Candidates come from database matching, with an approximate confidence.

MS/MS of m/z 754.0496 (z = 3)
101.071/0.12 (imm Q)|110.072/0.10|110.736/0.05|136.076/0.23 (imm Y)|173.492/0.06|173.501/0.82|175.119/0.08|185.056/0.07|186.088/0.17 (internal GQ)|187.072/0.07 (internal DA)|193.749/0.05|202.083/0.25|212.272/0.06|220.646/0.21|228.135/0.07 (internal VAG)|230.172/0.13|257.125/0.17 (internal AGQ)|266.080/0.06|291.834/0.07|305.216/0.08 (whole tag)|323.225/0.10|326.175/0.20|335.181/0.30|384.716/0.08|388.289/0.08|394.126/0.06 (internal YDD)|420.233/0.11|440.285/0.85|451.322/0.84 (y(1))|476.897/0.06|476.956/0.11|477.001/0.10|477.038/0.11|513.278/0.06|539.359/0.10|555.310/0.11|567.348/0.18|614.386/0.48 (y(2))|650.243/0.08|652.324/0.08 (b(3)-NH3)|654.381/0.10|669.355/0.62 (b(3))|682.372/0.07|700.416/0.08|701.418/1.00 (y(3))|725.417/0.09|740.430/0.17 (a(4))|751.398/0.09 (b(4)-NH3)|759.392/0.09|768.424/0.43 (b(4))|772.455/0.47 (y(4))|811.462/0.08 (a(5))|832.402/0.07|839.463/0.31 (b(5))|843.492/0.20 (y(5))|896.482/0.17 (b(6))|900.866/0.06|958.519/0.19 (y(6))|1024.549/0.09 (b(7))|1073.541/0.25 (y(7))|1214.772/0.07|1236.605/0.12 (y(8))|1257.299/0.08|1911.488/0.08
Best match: [TMTpro]-NSYVAGQYDDAASYK[TMTpro]
Chance of being right: 99%
PTMs: a TMTpro tag on the N-terminus and a TMTpro tag on K15 | Chemical formula: C88[13C]14H152N20[15N]4O33 | Monoisotopic mass: 2259.1305 Da | Mass error: -1.5 ppm | Share of listed intensity explained: 55% | Backbone bonds with an ion: 12 of 14 | Source protein: Glucose-6-phosphate 1-dehydrogenase X (G6pdx, Q00612) | Species: Mus musculus | Observed mass: 2259.127 Da | Residues whose order the peaks leave open: N1-Y3

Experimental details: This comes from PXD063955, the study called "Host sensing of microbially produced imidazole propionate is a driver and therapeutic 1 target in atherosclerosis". Biological source: Mus musculus. Cleaved with trypsin. For these measurements the instrument was Orbitrap Fusion and fragmentation was done by HCD.